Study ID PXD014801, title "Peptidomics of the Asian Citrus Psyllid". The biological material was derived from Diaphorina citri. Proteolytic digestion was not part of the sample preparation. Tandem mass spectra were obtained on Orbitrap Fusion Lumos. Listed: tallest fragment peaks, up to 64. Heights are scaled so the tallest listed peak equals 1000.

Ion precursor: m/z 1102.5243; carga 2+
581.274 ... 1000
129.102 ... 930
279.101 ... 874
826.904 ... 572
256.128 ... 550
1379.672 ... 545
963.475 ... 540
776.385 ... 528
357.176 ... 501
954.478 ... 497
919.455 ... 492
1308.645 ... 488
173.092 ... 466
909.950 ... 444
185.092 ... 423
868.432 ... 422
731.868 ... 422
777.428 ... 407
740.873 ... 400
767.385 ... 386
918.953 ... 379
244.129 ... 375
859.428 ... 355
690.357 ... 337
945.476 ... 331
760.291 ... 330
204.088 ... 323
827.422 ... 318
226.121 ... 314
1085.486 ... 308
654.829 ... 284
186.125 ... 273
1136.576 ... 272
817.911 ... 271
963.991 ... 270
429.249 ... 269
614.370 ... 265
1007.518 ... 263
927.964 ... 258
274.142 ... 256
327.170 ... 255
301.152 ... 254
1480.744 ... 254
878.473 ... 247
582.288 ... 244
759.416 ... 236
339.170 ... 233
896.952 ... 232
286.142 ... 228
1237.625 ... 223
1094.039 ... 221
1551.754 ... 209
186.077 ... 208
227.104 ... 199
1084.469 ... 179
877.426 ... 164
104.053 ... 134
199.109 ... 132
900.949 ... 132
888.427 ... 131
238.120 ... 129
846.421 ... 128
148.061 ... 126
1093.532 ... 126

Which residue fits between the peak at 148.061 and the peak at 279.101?
Peak-to-peak difference 131.040; matches methionine (M), residue mass 131.040.

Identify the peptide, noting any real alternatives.
GKDKGKYTEETAATATTTAME
Estimated confidence: confident

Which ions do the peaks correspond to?
104.053: immonium M
148.061: y1
173.092: internal TA
186.125: b2
244.129: internal KD
256.128: internal TAT-H2O
274.142: internal TAT
279.101: y2
301.152: b3
429.249: b4
614.370: b6
654.829: b12++
690.357: b13++
731.868: b14-H2O++
740.873: b14++
759.416: b7-H2O
767.385: b15-H2O++
776.385: b15++
777.428: b7
817.911: b16-H2O++
826.904: b16++
868.432: b17-H2O++
877.426: b17++
878.473: b8
918.953: b18-H2O++
919.455: b18-NH3++
927.964: b18++
954.478: b19-H2O++
963.475: b19++
1007.518: b9
1093.532: precursor-H2O++
1094.039: precursor-H2O++ isotope
1136.576: b10
1237.625: b11
1308.645: b12
1379.672: b13
1480.744: b14
1551.754: b15

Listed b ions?
b2, b3, b4, b6, b7, b8, b9, b10, b11, b12, b13, b14, b15, b16, b17, b18 and b19.

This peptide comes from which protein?
60S ribosomal protein L26 (LOC103522681, Q0PY02), residues 131 to 151; it is shared, with other genes numbering 1.